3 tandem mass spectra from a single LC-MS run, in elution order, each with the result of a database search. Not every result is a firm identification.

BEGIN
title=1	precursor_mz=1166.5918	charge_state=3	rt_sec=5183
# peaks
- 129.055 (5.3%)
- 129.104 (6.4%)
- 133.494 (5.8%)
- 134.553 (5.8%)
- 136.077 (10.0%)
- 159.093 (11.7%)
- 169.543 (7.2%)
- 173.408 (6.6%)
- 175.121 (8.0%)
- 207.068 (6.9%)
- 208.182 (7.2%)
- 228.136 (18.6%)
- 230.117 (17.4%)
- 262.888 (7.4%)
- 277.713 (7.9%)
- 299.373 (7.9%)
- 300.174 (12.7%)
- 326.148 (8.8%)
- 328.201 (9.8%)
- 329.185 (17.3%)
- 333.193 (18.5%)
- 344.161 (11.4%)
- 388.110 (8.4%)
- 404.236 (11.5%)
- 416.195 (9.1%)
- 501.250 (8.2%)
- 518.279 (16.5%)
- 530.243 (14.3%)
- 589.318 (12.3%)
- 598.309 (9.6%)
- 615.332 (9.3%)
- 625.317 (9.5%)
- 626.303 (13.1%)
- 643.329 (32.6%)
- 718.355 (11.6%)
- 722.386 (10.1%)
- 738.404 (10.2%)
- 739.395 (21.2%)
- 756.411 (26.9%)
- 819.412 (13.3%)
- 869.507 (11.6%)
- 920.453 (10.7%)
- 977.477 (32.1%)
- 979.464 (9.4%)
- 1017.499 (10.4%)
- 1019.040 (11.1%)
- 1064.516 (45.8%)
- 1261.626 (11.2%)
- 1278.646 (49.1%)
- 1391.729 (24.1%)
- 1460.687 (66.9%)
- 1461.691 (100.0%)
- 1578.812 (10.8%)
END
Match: TTWSGQYVGGAEARINTQWLLTSGTTEANAWK (confidence 90%)
From protein: Streptavidin (P22629); Observed mass: 3496.754 Da; Order not shown by the fragments: T1-R14, I15-W19, L21-T22, W31-K32
Matched peaks: y2 (333.193), y3 (404.236), y4 (518.279), y5 (589.318), y6 (718.355), y7 (819.412), y8 (920.453), y9 (977.477), y10 (1064.516), y12 (1278.646), y13 (1391.729), y18²⁺ (1017.499), y1-H2O (129.104), y4-NH3 (501.250), y12-NH3 (1261.626), NTQ-H2O internal (326.148), INT internal (329.185), NTQ internal (344.161), TQW internal (416.195), NTQW internal (530.243), Y immonium (136.077), W immonium (159.093)

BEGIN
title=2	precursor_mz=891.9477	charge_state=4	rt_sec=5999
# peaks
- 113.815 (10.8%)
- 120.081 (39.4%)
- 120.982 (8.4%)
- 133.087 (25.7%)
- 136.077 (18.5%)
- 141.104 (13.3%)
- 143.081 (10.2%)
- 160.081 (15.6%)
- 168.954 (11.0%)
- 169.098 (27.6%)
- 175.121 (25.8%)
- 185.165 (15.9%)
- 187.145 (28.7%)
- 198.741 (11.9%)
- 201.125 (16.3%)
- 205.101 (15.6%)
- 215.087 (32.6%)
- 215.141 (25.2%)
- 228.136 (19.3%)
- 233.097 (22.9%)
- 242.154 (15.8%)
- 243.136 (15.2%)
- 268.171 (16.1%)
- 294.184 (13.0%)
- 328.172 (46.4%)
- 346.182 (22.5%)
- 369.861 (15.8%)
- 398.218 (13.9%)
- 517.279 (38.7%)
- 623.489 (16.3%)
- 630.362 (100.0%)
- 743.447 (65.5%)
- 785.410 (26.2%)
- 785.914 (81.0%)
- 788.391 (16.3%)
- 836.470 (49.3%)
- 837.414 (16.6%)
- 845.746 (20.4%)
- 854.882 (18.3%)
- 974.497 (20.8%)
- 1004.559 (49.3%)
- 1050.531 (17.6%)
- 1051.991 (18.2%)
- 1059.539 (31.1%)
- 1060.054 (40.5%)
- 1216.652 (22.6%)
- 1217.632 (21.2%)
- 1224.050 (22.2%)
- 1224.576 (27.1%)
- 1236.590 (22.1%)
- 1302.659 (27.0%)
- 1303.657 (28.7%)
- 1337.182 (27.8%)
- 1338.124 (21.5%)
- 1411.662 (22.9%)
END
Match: MTIAGTTDTPTDVTHHPIPSEEDINFILNEVR at M+1 (confidence 40%)
Observed mass: 3563.762 Da (M+1 peak)
Matched peaks: y1 (175.121), y4 (517.279), y5 (630.362), y6 (743.447), y8 (1004.559), b2 (233.097), b3 (346.182), b2-H2O (215.087), b3-H2O (328.172), a2 (205.101), IAG internal (242.154), F immonium (120.081)

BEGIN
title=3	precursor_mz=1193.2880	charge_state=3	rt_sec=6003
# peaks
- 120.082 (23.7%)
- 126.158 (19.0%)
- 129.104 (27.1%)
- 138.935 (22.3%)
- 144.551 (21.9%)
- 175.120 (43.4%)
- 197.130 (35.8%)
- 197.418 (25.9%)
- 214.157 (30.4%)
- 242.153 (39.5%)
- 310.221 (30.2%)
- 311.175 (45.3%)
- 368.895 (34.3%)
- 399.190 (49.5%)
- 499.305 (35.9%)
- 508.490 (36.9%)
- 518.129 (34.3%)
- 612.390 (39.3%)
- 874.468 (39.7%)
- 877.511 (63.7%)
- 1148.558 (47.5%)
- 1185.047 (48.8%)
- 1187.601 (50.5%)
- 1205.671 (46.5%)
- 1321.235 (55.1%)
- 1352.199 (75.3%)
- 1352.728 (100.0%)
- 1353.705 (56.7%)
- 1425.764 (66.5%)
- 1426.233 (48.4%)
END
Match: QLSPTEAFPVLVGDM[Oxidation]DN[Deamidated]SGSLNAQVIHQLGPGLR (confidence 15%); QLSPTEAFPVLVGDM[Oxidation]DNSGSLN[Deamidated]AQVIHQLGPGLR (confidence 15%); QLSPTEAFPVLVGDM[Oxidation]DNSGSLNAQVIHQLGPGLR at M+1 (confidence 15%); QLSPTEAFPVLVGDM[Oxidation]DNSGSLNAQ[Deamidated]VIHQLGPGLR (confidence 5%)
Observed mass: 3576.842 Da
Matched peaks, assuming the first: y1 (175.120), y5 (499.305), y6 (612.390), y8 (877.511), y22²⁺ (1148.558), y27²⁺ (1426.233), b2 (242.153), b3-H2O (311.175), a2 (214.157), prec-NH3³⁺ (1187.601), PTEA internal (399.190), F immonium (120.082)

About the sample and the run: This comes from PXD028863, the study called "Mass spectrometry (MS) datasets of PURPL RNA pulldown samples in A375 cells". In terms of species, the sample is from Homo sapiens. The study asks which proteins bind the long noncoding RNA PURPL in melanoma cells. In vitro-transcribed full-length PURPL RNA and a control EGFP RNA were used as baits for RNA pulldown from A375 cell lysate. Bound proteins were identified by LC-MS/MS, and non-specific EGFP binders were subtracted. Digestion protease: trypsin. Which instrument and fragmentation? Orbitrap Fusion and HCD.